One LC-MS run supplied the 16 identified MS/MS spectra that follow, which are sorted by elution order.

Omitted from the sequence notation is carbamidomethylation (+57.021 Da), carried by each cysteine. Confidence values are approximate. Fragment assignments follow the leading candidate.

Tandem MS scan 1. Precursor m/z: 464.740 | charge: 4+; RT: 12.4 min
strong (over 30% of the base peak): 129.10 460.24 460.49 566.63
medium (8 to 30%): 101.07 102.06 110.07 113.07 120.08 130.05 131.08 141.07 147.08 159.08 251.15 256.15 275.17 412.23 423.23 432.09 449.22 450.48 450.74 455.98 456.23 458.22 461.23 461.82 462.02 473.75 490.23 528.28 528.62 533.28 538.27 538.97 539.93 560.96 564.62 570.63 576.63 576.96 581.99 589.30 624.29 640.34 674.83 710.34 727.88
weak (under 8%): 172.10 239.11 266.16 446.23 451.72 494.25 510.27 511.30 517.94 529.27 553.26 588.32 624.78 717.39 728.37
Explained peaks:
147.08 y1 +Q
275.17 y2 +K
412.23 y3 +H
511.30 y4 +V
256.15 y4^2
640.34 y5 +E
727.88 y11^2
528.28 y12^3 +K
566.63 y13^3 +D
450.48 y14^4 +T
159.08 b2 +GT
451.72 b8^2
449.22 b11^3 +WKE
570.63 b14^3 +VHK
130.05 y1-17
533.28 y8-17^2
141.07 b2-18
131.08 a2
460.24 precursor-18^4
460.49 precursor-17^4
101.07 imm(Q)
102.06 imm(E)
110.07 imm(H)
450.74 y14^4 iso1
Sequence: GTDKDKEQWKEVHKQ
Certainty: near certain, 99%
Other candidates: none
Chemical formula: C80H126N24O27
Cleavages seen: 10 of 14
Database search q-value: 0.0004
Precursor neutral mass: 1854.931 Da

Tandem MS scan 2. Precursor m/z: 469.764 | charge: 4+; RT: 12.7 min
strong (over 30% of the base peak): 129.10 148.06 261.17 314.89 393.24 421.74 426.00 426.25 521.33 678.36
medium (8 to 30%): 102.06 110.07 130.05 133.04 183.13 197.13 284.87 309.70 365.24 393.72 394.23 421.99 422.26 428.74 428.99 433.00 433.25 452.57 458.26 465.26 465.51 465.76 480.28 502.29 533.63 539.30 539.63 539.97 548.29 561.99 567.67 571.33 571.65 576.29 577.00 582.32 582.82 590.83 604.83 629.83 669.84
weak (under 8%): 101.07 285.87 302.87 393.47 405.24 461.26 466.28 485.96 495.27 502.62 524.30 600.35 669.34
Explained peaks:
148.06 y1 +E
629.83 y10^2
678.36 y11^2 +P
452.57 y11^3
495.27 y12^3 +K
393.24 b3 +RVH
521.33 b4 +K
261.17 b4^2
309.70 b5^2 +P
539.30 b13^3
577.00 b14^3 +L
130.05 y1-18
669.84 y11-17^2
365.24 a3
465.26 precursor-18^4
465.51 precursor-17^4
582.32 internal PKVQE
101.07 imm(Q)
102.06 imm(E)
110.07 imm(H)
133.04 imm(C(cam))
465.76 precursor-17^4 iso1
Sequence: RVHKPPKVQEKCQLE
Certainty: near certain, 99%
Other candidates: none
Chemical formula: C81H138N26O23S
Cleavages seen: 5 of 14
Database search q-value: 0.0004
Precursor neutral mass: 1875.027 Da

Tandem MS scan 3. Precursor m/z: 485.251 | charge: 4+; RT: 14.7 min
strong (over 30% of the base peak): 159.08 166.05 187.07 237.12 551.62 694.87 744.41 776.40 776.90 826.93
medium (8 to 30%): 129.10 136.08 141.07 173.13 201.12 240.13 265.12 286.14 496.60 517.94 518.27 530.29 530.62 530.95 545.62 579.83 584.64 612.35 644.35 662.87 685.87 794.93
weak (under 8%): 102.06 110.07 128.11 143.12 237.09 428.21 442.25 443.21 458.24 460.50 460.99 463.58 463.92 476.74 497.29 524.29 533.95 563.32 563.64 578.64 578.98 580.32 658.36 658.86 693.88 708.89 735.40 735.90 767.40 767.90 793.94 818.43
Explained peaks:
166.05 y1 +M[+15.9949]
237.09 y2 +A
579.83 y10^2
644.35 y11^2 +E
694.87 y12^2 +T
463.58 y12^3
776.40 y13^2 +Y
517.94 y13^3
826.93 y14^2 +T
551.62 y14^3
584.64 y15^3 +V
187.07 b2 +DA
286.14 b3 +V
612.35 y11-64^2
662.87 y12-64^2
685.87 y12-18^2
744.41 y13-64^2
767.40 y13-18^2
794.93 y14-64^2
159.08 a2
173.13 internal VT-28
201.12 internal VT
237.12 internal TY-28
265.12 internal TY
102.06 imm(E)
110.07 imm(H)
136.08 imm(Y)
463.92 y12^3 iso1
518.27 y13^3 iso1
767.90 y13-18^2 iso1
776.90 y13^2 iso1
Sequence: DAVTYTEHAKRKTVTAM[+15.9949]
Certainty: near certain, 99%
Other candidates: none
Chemical formula: C82H136N24O28S
Cleavages seen: 8 of 16
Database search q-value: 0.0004
Precursor neutral mass: 1936.975 Da

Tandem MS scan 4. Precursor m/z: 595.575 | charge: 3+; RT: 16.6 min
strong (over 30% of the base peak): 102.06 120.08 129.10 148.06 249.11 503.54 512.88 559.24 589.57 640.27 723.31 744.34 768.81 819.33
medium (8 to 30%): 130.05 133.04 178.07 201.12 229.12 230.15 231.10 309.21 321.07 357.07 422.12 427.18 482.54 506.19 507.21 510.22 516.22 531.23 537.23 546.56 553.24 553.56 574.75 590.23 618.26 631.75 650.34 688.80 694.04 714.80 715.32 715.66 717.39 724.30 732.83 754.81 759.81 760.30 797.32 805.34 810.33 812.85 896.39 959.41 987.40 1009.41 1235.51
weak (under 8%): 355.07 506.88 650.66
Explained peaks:
148.06 y1 +E
249.11 y2 +T
506.19 y4 +PC
1009.41 y8
1235.51 y10 +PE
618.26 y10^2
732.83 y12^2 +TK
812.85 y13^2 +C
321.07 b2 +CC
422.12 b3 +T
574.75 b9^2
640.27 b10^2 +M
688.80 b11^2 +P
768.81 b12^2 +C
819.33 b13^2 +T
130.05 y1-18
231.10 y2-18
631.75 b10-17^2
759.81 b12-18^2
760.30 b12-17^2
810.33 b13-18^2
133.04 a1
589.57 precursor-18^3
230.15 internal TK
102.06 imm(E)
Sequence: CCTKPESERMPCTE
Certainty: near certain, 99%
Other candidates: none
Chemical formula: C68H113N21O27S4
Cleavages seen: 10 of 13
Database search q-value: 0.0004
Precursor neutral mass: 1783.703 Da

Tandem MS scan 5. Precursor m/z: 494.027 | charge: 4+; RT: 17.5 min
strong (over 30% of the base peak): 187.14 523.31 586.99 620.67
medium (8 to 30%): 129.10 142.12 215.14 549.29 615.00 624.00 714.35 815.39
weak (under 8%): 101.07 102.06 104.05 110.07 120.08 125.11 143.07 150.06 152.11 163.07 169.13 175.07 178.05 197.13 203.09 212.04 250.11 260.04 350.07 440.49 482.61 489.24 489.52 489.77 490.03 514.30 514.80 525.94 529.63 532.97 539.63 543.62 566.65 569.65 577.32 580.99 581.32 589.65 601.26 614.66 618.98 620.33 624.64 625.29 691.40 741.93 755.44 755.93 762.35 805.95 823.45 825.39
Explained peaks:
163.07 y2 +SG
250.11 y3 +S
523.31 y10^2
482.61 y13^3 +ERD
549.29 y15^3 +AE
586.99 y16^3 +I
440.49 y16^4
620.67 y17^3 +T
215.14 b2 +LT
514.30 y10-18^2
514.80 y10-17^2
197.13 b2-18
187.14 a2
489.52 precursor-18^4
489.77 precursor-17^4
175.07 internal SS
101.07 imm(Q)
102.06 imm(E)
Sequence: LTIAEERDKRLAAKQSSG
Certainty: very likely, 90%
Other candidates: none
Chemical formula: C82H145N27O29
Cleavages seen: 7 of 17
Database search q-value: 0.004
Precursor neutral mass: 1972.079 Da

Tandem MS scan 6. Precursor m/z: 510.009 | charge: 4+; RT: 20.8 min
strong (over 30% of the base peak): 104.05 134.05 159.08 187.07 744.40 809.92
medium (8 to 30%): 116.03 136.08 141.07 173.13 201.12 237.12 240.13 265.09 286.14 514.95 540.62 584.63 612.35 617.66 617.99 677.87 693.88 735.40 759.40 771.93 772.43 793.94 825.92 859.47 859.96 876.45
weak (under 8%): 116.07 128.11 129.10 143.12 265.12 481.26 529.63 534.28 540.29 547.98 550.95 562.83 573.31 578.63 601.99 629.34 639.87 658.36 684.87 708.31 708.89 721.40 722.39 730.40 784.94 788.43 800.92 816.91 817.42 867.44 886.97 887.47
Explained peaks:
134.05 y1 +D
265.09 y2 +M
629.34 y11^2
825.92 y14^2 +YTE
550.95 y14^3
876.45 y15^2 +T
584.63 y15^3
617.66 y16^3 +V
187.07 b2 +DA
286.14 b3 +V
800.92 b14^2
534.28 b14^3
886.97 b16^2 +TA
116.03 y1-18
816.91 y14-18^2
867.44 y15-18^2
159.08 a2
173.13 internal VT-28
201.12 internal VT
237.12 internal TY-28
265.12 internal TY
104.05 imm(M)
136.08 imm(Y)
617.99 y16^3 iso1
817.42 y14-18^2 iso1
887.47 b16^2 iso1
Sequence: DAVTYTEHAKRKTVTAMD
Certainty: very likely, 90%
Other candidates: none
Chemical formula: C86H141N25O30S
Cleavages seen: 7 of 17
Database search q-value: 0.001
Precursor neutral mass: 2036.007 Da

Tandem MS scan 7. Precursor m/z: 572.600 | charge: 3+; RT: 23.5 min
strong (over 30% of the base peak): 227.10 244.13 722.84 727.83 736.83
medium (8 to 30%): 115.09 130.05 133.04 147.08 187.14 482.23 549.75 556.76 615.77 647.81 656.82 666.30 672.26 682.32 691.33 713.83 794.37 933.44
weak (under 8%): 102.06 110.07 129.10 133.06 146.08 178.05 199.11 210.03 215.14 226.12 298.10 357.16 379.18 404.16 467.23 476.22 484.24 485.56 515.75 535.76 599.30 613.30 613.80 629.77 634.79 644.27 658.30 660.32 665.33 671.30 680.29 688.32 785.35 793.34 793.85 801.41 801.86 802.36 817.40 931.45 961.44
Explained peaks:
147.08 y1 +Q
244.13 y2 +P
404.16 y3 +C
817.40 y7
931.45 y8 +N
801.86 y13^2
215.14 b2 +IT
672.26 b5 +CHC
785.35 b6 +I
556.76 b9^2 +NGR
613.30 b10^2 +L
656.82 b11^2 +S
736.83 b12^2 +C
130.05 y1-17
226.12 y2-18
227.10 y2-17
793.34 y13-17^2
357.16 b3-18
647.81 b11-18^2
727.83 b12-18^2
187.14 a2
644.27 a5
298.10 internal CH
110.07 imm(H)
133.04 imm(C(cam))
613.80 b10^2 iso1
802.36 y13^2 iso1
Sequence: ITCHCINGRLSCPQ
Certainty: near certain, 99%
Other candidates: none
Chemical formula: C68H114N24O22S3
Cleavages seen: 10 of 13
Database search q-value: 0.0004
Precursor neutral mass: 1714.778 Da

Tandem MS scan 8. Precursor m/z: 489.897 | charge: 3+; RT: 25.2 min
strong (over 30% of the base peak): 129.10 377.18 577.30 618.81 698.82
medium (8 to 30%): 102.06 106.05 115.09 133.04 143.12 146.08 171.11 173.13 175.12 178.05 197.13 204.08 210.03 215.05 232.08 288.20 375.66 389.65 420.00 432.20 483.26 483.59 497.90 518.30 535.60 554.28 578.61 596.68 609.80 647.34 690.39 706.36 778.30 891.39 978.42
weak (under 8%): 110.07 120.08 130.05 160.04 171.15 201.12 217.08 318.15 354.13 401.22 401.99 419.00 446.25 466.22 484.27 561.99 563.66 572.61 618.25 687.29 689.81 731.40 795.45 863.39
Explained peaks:
175.12 y1 +R
377.18 y3 +SD
577.30 y5 +SL
554.28 y9^2
618.81 y10^2 +E
698.82 y11^2 +C
466.22 y11^3
232.08 b2 +AC
778.30 b6
389.65 b6^2
891.39 b7 +L
978.42 b8 +S
609.80 y10-18^2
689.81 y11-18^2
204.08 a2
863.39 a7
173.13 internal LS-28
201.12 internal LS
102.06 imm(E)
133.04 imm(C(cam))
Sequence: ACERTCLSLSDR
Certainty: near certain, 99%
Other candidates: none
Chemical formula: C56H98N20O22S2
Cleavages seen: 8 of 11
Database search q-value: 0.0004
Precursor neutral mass: 1466.669 Da

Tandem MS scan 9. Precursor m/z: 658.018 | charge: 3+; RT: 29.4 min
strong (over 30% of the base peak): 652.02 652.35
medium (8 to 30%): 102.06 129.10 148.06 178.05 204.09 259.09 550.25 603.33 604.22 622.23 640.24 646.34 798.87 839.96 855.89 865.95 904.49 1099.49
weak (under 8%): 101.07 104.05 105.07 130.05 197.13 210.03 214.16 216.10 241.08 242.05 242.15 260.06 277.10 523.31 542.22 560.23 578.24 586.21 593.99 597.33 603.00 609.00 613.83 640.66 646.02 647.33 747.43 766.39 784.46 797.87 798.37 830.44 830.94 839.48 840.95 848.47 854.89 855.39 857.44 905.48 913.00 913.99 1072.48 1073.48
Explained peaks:
148.06 y1 +E
277.10 y2 +E
766.39 y13^2
830.44 y14^2 +K
865.95 y15^2 +A
242.15 b2 +QL
784.46 b7
848.47 b15^2
913.00 b16^2 +E
130.05 y1-18
259.09 y2-18
857.44 y15-17^2
913.99 y16-17^2
747.43 b13-17^2
839.48 b15-18^2
839.96 b15-17^2
904.49 b16-17^2
101.07 a1
214.16 a2
652.02 precursor-18^3
652.35 precursor-17^3
102.06 imm(E)
830.94 y14^2 iso1
Sequence: QLAKELTAEKRLEGQEE
Certainty: very likely, 90%
Other candidates: none
Chemical formula: C83H142N24O31
Cleavages seen: 6 of 16
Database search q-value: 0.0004
Precursor neutral mass: 1971.032 Da

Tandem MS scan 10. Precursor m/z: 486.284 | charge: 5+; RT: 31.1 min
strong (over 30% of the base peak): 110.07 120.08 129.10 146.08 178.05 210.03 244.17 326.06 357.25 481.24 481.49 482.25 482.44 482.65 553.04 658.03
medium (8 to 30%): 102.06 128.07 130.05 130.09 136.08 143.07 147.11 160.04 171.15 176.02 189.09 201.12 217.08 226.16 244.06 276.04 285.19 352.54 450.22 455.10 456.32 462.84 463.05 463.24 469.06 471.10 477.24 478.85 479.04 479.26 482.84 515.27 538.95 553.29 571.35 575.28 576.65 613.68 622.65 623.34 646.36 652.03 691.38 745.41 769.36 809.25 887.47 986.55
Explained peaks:
147.11 y1 +K
244.17 y2 +P
357.25 y3 +L
456.32 y4 +V
571.35 y5 +D
745.41 y7 +SS
481.24 y9^2 +SE
986.55 b18^2
658.03 b18^3
129.10 y1-18
130.09 y1-17
226.16 y2-18
171.15 a2
102.06 imm(E)
Sequence: VVKKIETRDGKLVSESSDVLPK
Certainty: very likely, 90%
Other candidates: none
Chemical formula: C106H187N29O35
Cleavages seen: 7 of 21
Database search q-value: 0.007
Precursor neutral mass: 2426.384 Da

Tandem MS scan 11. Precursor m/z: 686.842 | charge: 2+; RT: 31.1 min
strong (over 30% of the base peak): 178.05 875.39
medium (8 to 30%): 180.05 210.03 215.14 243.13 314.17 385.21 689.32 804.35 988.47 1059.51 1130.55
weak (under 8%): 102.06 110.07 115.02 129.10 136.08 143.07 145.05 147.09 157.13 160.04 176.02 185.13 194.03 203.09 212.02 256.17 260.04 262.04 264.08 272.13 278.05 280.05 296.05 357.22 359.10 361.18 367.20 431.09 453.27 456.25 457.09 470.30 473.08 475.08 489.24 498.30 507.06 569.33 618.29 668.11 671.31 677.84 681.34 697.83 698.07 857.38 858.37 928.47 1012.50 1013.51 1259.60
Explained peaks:
361.18 y3 +RGE
489.24 y4 +Q
618.29 y5 +E
689.32 y6 +A
804.35 y7 +D
875.39 y8 +A
988.47 y9 +I
1059.51 y10 +A
1130.55 y11 +A
1259.60 y12 +E
243.13 b2 +LE
314.17 b3 +A
385.21 b4 +A
498.30 b5 +I
569.33 b6 +A
1012.50 b10
671.31 y6-18
857.38 y8-18
858.37 y8-17
367.20 b4-18
215.14 a2
357.22 a4
470.30 a5
677.84 precursor-18^2
157.13 internal AI-28
185.13 internal AI
256.17 internal AAI
272.13 internal EAA
102.06 imm(E)
Sequence: LEAAIADAEQRGE
Certainty: near certain, 99%
Other candidates: none
Chemical formula: C56H93N17O23
Cleavages seen: 10 of 12
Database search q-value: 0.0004
Precursor neutral mass: 1371.669 Da

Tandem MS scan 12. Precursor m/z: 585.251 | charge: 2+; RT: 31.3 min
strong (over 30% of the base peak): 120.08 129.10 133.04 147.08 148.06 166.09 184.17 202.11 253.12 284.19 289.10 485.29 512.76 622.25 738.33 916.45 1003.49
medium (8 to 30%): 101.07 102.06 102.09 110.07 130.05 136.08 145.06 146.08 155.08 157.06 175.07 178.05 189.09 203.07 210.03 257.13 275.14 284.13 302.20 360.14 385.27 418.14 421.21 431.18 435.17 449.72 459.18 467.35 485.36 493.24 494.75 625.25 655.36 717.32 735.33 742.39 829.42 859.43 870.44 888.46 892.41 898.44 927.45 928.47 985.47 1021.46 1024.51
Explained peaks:
147.08 y2 +AG
275.14 y3 +Q
435.17 y4 +C
203.07 b2 +SD
459.18 b5 +AGQ
622.25 b6 +Y
735.33 b7 +L
257.13 y3-18
418.14 y4-17
717.32 b7-18
175.07 a2
101.07 imm(Q)
133.04 imm(C(cam))
136.08 imm(Y)
Sequence: SDAGQYLCQAG
Certainty: very likely, 90%
Other candidates: none
Chemical formula: C47H72N14O19S
Cleavages seen: 6 of 10
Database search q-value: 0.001
Precursor neutral mass: 1168.487 Da

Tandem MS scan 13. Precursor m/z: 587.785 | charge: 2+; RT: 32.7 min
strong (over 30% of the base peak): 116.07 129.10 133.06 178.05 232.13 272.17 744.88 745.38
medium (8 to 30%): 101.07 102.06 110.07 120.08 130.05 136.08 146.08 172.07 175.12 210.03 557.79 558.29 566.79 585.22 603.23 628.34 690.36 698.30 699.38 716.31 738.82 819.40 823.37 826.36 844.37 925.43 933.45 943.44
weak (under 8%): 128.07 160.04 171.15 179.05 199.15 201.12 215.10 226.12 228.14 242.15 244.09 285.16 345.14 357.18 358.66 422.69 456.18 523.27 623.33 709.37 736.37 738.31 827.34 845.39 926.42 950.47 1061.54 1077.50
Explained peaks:
133.06 y1 +N
232.13 y2 +V
603.23 b5
716.31 b6 +I
844.37 b7 +Q
943.44 b8 +V
215.10 y2-17
456.18 b4-18
585.22 b5-18
698.30 b6-18
826.36 b7-18
827.34 b7-17
925.43 b8-18
926.42 b8-17
102.06 a1
345.14 internal ETN
357.18 internal NEI
101.07 imm(Q)
Sequence: EETNEIQVVN
Certainty: near certain, 99%
Other candidates: none
Chemical formula: C48H79N13O21
Cleavages seen: 5 of 9
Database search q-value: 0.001
Precursor neutral mass: 1173.555 Da

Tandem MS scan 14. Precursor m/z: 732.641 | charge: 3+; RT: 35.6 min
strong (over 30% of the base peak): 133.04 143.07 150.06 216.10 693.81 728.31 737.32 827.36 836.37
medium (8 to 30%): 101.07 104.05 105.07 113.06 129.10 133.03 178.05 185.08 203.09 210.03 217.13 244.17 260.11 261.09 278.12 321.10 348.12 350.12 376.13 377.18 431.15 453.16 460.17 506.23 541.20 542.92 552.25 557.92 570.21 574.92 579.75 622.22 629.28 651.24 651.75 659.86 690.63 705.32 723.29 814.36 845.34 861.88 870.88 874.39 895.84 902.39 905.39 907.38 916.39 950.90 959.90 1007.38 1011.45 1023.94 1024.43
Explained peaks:
150.06 y1 +M
278.12 y2 +Q
874.39 b7
1011.45 b8 +H
506.23 b8^2
579.75 b9^2 +M[+15.9949]
629.28 b10^2 +V
693.81 b11^2 +E
737.32 b12^2 +S
836.37 b14^2 +PT
916.39 b15^2 +C
959.90 b16^2 +S
1023.94 b17^2 +Q
260.11 y2-18
261.09 y2-17
348.12 y3-17
827.36 b14-18^2
907.38 b15-18^2
950.90 b16-18^2
216.10 internal SQ
376.13 internal CSQ
101.07 imm(Q)
104.05 imm(M)
133.04 imm(C(cam))
1024.43 b17^2 iso1
Sequence: SRMPICEHM[+15.9949]VESPTCSQM
Certainty: near certain, 99%
Other candidates: none
Chemical formula: C86H142N26O31S5
Cleavages seen: 10 of 17
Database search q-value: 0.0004
Precursor neutral mass: 2194.901 Da

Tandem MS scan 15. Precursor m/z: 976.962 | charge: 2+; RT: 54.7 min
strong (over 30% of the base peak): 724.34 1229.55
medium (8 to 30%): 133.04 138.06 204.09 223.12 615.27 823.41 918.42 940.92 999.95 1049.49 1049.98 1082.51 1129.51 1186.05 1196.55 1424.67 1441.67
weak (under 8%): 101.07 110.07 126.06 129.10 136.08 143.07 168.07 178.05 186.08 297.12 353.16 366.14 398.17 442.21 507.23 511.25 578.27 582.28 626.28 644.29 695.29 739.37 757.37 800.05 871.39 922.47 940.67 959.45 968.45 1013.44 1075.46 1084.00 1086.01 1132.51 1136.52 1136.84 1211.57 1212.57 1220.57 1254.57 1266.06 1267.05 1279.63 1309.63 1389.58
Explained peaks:
442.21 y4
724.34 y7 +PGQ
823.41 y8 +V
922.47 y9 +V
1082.51 y10 +C
1196.55 y11 +N
1309.63 y12 +L
1424.67 y13 +D
644.29 b6
757.37 b7 +L
297.12 b3-18
398.17 b4-18
511.25 b5-18
626.28 b6-18
739.37 b7-18
1013.44 b9-18
1212.57 b11-17
968.45 precursor-17^2
353.16 internal QSH
507.23 internal PGQSH
578.27 internal PGQSHA
101.07 imm(Q)
110.07 imm(H)
133.04 imm(C(cam))
Sequence: EGQTLDLNCVVPGQSHAQ
Certainty: very likely, 90%
Other candidates: none
Chemical formula: C80H129N25O30S
Cleavages seen: 8 of 17
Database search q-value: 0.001
Precursor neutral mass: 1951.909 Da

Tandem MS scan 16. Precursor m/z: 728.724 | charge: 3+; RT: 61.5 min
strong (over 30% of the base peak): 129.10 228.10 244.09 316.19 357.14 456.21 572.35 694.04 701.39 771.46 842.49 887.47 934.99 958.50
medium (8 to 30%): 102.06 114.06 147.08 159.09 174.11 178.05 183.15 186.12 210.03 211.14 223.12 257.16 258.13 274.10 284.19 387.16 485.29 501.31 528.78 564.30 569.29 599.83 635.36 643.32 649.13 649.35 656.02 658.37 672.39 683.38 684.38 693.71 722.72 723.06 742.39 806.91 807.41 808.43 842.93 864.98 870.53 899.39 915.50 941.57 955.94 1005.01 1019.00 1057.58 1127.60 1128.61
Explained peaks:
316.19 y3 +PLS
501.31 y5 +GK
701.39 y7 +EA
887.47 y8 +W
958.50 y9 +A
1057.58 y10 +V
1128.61 y11 +A
864.98 y16^2
114.06 b1 +[+42.0106]-A
228.10 b2 +N
357.14 b3 +E
456.21 b4 +V
569.29 b5 +I
528.78 b9^2
1127.60 b10 +A
564.30 b10^2
649.35 b12^2 +VA
742.39 b13^2 +W
806.91 b14^2 +E
934.99 b17^2 +AGK
683.38 y7-18
722.72 precursor-18^3
183.15 internal PL-28
186.12 internal GK
211.14 internal PL
244.09 internal NE
257.16 internal AGK
258.13 internal AW
387.16 internal AWE
102.06 imm(E)
159.09 imm(W)
723.06 precursor-18^3 iso1
807.41 b14^2 iso1
Sequence: [+42.0106]-ANEVIKCKAAVAWEAGKPLS
Certainty: near certain, 99%
Other candidates: none
Chemical formula: C97H158N26O29S
Cleavages seen: 13 of 19
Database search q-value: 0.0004
Precursor neutral mass: 2183.150 Da

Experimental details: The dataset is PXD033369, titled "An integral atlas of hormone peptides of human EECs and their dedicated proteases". The sample material stems from Homo sapiens. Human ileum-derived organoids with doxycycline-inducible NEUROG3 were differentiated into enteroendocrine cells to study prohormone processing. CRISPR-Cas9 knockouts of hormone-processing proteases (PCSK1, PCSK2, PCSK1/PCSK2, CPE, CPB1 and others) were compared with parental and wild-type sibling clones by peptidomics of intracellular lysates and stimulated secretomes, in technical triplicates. The sample: genotype: wild type. The peptides were analyzed without enzymatic digestion. The peptides were measured on Orbitrap Exploris 480.